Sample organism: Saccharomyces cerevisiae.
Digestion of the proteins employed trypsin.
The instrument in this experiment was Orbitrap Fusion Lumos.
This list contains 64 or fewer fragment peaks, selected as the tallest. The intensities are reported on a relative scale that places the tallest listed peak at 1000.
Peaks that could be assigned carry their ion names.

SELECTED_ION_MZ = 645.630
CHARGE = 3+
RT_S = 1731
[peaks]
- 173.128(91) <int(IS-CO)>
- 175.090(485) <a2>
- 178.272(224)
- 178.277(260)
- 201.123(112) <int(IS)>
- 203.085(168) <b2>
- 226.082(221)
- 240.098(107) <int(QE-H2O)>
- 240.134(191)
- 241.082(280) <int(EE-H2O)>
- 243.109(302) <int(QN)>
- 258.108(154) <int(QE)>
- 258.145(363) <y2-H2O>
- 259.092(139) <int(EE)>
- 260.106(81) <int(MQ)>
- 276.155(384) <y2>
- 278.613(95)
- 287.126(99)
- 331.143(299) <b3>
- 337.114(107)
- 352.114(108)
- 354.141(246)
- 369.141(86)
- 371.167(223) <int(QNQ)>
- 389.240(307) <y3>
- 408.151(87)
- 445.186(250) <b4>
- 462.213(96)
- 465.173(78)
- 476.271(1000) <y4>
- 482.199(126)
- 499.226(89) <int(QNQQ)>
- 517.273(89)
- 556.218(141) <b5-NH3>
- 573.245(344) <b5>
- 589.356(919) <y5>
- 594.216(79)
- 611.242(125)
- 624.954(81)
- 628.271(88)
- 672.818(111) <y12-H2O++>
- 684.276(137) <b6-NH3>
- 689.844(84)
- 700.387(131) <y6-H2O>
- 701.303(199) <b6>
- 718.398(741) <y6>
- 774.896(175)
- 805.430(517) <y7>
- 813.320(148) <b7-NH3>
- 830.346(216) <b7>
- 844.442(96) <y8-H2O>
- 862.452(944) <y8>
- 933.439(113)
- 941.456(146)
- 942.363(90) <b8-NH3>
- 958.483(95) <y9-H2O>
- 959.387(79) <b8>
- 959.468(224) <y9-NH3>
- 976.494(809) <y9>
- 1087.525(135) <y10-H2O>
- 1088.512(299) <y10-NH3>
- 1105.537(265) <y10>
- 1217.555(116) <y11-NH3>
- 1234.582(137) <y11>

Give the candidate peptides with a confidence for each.
AMQNQQEENGSEISIEK (99%)

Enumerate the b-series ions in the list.
b2, b3, b4, b5, b6, b7 and b8.

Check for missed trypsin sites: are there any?
There are none.

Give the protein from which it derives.
Minichromosome maintenance protein 5 (MCM5, P29496), residues 582 to 598.